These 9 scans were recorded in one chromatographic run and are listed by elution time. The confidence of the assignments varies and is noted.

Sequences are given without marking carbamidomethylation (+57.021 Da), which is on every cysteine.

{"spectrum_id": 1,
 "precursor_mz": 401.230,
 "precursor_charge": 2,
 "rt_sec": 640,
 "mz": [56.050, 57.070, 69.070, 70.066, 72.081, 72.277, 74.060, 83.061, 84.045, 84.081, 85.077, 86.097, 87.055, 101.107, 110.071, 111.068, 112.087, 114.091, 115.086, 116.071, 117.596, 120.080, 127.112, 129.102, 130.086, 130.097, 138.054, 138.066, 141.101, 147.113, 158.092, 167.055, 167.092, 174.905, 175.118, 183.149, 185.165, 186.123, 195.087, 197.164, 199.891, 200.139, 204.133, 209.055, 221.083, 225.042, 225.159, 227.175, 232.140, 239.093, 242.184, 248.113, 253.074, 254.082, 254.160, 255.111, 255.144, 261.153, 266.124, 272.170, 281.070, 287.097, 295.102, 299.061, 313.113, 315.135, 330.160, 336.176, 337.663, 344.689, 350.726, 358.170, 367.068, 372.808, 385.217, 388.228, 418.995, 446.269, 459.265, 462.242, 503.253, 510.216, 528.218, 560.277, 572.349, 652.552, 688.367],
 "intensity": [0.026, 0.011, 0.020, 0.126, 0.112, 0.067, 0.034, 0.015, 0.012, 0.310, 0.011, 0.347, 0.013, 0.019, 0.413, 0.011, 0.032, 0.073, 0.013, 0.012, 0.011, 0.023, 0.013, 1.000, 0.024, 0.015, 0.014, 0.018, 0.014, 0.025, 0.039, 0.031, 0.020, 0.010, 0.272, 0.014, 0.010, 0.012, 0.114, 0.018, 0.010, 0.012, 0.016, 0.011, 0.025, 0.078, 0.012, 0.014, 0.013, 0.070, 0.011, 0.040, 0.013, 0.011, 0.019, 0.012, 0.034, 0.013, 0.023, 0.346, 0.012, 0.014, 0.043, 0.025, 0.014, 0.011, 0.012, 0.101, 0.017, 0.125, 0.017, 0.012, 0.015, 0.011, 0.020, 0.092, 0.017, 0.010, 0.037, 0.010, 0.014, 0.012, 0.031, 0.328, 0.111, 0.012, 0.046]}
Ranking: no peptide assigned
Observed mass: 800.445 Da

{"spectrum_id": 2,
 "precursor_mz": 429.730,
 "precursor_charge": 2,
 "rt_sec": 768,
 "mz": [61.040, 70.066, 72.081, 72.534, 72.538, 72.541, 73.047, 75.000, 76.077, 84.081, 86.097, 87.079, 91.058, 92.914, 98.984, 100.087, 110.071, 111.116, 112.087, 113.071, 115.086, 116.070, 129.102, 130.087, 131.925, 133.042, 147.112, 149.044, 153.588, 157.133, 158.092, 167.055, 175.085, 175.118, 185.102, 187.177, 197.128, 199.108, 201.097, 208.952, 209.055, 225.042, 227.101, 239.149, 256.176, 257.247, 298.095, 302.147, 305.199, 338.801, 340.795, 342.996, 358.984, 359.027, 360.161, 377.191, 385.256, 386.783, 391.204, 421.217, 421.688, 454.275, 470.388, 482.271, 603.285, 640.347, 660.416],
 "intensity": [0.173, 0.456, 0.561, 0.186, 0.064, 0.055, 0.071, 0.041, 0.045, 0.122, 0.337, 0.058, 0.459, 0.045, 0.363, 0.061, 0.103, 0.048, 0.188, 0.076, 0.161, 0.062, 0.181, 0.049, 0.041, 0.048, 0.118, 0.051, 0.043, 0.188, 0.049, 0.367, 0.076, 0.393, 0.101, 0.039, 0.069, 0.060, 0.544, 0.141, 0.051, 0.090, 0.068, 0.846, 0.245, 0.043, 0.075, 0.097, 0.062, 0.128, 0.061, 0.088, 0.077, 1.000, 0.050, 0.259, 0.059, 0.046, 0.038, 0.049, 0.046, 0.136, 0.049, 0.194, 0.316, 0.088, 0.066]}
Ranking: no peptide assigned
Observed mass: 857.445 Da

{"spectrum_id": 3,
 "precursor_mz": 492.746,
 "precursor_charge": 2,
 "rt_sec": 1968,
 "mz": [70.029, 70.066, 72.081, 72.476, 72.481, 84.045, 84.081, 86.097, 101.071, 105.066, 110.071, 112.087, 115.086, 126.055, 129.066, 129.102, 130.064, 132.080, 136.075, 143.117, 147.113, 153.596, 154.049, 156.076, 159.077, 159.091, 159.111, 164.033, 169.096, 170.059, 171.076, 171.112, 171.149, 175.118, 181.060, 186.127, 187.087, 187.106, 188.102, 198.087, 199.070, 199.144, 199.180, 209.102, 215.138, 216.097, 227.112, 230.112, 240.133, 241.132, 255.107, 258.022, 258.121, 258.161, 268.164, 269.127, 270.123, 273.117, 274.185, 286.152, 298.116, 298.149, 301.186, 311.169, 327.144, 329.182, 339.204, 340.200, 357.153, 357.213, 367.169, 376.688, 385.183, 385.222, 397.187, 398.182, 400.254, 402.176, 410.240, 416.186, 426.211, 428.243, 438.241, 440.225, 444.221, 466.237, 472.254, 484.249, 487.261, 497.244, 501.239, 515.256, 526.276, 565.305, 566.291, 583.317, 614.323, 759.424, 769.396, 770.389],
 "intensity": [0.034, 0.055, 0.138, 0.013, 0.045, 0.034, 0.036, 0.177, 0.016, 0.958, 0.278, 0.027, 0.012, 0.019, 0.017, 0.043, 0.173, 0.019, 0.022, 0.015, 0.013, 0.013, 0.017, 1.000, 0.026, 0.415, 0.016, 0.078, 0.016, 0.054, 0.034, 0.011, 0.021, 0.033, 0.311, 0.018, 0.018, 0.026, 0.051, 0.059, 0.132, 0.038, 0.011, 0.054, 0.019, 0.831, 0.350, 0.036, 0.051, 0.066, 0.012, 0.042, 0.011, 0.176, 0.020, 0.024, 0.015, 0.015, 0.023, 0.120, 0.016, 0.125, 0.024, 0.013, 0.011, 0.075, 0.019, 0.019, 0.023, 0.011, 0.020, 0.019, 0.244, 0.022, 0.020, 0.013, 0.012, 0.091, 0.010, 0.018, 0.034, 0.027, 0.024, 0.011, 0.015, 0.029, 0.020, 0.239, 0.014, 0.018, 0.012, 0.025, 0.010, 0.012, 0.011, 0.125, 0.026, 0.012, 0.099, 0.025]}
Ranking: none found
Observed mass: 983.477 Da

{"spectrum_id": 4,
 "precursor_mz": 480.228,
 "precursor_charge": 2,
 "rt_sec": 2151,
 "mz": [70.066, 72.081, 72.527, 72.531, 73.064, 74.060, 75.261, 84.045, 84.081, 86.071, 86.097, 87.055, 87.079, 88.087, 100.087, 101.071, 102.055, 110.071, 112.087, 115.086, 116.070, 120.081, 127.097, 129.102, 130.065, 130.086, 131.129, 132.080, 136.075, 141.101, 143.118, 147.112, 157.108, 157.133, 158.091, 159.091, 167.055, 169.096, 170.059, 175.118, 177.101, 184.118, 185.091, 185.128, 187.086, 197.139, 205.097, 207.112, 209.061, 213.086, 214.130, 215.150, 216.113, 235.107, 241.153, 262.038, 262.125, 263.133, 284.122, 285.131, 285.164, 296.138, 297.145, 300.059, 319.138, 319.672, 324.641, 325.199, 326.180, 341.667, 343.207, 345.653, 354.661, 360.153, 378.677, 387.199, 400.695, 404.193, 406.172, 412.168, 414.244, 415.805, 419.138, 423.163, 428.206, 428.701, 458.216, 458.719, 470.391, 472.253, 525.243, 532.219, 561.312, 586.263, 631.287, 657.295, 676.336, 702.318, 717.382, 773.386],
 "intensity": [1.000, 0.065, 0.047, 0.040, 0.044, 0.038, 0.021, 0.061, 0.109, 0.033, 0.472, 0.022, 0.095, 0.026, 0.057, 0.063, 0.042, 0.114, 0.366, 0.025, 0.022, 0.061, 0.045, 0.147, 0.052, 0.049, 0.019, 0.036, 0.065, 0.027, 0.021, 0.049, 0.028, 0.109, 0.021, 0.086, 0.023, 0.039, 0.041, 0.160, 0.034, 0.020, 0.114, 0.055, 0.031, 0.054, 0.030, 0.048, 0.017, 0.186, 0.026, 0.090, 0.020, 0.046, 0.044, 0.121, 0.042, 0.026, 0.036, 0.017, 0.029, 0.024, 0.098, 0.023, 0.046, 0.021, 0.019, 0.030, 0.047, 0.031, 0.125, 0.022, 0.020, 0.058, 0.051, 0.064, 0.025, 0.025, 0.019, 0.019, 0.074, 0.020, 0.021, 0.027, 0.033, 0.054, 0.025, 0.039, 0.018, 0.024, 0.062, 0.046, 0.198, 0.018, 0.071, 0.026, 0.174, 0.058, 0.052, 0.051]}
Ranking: unknown
Observed mass: 958.441 Da

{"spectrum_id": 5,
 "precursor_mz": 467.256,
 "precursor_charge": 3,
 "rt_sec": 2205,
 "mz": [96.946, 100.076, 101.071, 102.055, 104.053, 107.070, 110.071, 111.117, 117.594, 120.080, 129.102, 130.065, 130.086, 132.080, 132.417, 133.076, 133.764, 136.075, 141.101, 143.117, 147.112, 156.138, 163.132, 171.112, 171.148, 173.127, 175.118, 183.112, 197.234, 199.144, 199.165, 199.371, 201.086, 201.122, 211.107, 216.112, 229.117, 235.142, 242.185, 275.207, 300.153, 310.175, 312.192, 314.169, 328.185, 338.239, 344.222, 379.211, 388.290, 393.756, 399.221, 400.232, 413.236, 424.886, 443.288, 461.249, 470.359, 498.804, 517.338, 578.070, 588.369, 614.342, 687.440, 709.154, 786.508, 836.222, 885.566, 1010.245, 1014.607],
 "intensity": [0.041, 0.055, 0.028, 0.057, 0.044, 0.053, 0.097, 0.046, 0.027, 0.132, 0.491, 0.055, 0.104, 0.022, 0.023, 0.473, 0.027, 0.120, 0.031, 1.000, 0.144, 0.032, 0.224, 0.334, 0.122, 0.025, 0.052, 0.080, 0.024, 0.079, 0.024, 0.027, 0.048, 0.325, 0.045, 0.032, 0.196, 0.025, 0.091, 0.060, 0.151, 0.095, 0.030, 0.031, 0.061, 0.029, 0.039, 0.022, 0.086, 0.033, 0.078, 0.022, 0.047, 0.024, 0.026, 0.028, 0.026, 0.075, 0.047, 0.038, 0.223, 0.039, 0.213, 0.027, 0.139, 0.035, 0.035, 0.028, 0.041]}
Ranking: no peptide assigned
Observed mass: 1398.746 Da

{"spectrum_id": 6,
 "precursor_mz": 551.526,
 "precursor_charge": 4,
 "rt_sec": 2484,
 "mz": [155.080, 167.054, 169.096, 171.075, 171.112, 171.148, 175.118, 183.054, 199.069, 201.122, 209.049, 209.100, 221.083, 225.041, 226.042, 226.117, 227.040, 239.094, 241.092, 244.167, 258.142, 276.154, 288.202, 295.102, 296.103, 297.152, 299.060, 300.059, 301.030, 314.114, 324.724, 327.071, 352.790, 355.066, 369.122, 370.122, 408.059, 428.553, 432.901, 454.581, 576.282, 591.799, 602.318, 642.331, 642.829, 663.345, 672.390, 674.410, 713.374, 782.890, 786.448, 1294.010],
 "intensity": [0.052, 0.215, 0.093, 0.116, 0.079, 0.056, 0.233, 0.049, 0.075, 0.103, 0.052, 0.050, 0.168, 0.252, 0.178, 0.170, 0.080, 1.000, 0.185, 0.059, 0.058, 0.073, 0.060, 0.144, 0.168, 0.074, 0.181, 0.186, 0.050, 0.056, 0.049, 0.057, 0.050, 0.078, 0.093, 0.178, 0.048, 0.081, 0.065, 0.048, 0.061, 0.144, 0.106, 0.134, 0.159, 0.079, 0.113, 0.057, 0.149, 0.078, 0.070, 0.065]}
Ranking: not identified
Observed mass: 2202.075 Da

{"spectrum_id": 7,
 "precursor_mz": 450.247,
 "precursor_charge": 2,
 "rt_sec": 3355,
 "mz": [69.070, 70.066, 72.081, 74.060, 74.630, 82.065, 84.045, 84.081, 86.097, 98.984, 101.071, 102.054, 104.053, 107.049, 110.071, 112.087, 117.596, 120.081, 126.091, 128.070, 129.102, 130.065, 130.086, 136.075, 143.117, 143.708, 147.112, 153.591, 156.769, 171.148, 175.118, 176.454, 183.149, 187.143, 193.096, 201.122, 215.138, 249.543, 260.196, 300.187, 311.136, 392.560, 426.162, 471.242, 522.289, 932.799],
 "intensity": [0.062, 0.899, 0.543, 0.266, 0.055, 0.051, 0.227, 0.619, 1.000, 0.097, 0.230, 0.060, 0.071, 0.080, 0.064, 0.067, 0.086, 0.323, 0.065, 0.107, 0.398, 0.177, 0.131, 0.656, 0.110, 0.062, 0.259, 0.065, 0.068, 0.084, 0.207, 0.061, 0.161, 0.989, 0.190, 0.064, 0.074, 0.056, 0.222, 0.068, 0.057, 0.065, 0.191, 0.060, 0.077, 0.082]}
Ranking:
* TLYFDLK: 70%
Observed mass: 898.479 Da
Fragment matches: 147.112 y1, 260.196 y2, 522.289 y4, 215.138 b2, 129.102 y1-H2O, 130.086 y1-NH3, 74.060 a1, 187.143 a2, 426.162 int YFD, 84.081 immonium K-NH3, 86.097 immonium L/I, 120.081 immonium F, 136.075 immonium Y

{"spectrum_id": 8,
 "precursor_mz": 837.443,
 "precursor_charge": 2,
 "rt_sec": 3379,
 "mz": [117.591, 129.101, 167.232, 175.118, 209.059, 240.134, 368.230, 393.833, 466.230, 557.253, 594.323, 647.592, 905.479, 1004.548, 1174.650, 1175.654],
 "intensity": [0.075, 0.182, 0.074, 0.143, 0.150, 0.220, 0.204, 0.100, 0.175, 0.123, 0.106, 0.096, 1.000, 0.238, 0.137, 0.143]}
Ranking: not identified
Observed mass: 1672.871 Da

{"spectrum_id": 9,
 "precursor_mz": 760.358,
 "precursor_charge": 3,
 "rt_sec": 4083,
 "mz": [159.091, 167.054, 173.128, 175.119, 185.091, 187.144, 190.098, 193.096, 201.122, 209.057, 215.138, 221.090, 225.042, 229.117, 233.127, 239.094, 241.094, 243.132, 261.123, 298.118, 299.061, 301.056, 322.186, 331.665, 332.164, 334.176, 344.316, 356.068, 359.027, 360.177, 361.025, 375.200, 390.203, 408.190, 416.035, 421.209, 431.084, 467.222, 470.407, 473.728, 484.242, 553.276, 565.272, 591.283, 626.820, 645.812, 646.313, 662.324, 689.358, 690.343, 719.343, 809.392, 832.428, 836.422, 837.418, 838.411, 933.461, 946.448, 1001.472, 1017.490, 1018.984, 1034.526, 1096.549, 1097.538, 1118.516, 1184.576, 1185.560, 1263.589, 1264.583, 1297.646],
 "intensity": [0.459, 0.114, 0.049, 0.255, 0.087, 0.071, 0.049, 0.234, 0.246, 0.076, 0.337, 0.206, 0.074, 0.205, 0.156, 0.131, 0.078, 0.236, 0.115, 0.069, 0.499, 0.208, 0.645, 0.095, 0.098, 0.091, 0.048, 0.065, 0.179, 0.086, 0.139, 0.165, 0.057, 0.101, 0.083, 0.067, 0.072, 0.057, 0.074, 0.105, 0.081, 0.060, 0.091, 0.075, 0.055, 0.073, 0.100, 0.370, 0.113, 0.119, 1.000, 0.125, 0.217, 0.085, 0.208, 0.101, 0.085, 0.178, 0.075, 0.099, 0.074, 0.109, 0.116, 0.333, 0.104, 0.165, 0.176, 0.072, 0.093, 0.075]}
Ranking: unassigned
Observed mass: 2278.052 Da

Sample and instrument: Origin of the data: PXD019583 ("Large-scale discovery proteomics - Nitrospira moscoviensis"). The sample analysed here came from Nitrospira moscoviensis. Sample details: run type: fraction series; strain: M-1; genome: NZ_CP011801.1; material: cells; medium: NOB mineral salts medium with nitrite; setting: membrane bioreactor, steady state; extract: soluble protein fraction, high pH reversed-phase fractionated; fraction: high pH fraction 4. Peptides were produced with trypsin as the protease. The instrument was Q Exactive.